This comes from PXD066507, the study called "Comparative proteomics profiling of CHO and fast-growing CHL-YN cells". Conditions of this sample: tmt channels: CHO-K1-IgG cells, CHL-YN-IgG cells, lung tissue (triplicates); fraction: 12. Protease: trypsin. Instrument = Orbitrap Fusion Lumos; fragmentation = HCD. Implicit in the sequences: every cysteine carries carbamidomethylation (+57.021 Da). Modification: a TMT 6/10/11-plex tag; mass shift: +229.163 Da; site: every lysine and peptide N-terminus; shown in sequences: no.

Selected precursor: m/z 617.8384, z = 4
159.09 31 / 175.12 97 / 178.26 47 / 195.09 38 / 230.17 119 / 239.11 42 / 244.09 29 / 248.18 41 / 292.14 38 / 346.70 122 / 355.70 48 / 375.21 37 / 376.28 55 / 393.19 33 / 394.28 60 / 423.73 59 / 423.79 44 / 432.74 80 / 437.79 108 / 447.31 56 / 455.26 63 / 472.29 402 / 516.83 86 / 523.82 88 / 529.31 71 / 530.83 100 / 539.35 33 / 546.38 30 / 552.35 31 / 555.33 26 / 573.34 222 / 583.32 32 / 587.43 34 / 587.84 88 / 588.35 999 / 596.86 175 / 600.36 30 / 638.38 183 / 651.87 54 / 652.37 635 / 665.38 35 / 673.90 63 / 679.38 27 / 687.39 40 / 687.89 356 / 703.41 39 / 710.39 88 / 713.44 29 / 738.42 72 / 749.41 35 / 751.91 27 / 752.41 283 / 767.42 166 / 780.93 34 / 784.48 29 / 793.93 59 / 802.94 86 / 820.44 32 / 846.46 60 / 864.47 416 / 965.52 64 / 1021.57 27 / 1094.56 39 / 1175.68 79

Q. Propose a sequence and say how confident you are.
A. {"KLSSWDQAETPGHTPSLR": "99%"}

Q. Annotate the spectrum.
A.
159.09,Imm-W
175.12,y1
195.09,internal GH
230.17,cleaved tag
239.11,internal HT
244.09,internal DQ
292.14,internal PGH
346.70,y6-H2O²⁺
355.70,y6²⁺
375.21,y7-H2O²⁺
393.19,internal TPGH
394.28,b3²⁺
423.73,y8-H2O²⁺
432.74,y8²⁺
437.79,b4²⁺
455.26,y4-NH3
472.29,y4
530.83,b5²⁺
555.33,y5-H2O
573.34,y5
587.43,b1
588.35,b6²⁺
652.37,b7²⁺
679.38,b8-NH3²⁺
687.89,b8²⁺
710.39,y6
749.41,y7-H2O
752.41,b9²⁺
767.42,y7
793.93,b10-H2O²⁺
802.94,b10²⁺
846.46,y8-H2O
864.47,y8
965.52,y9
1094.56,y10
1175.68,b6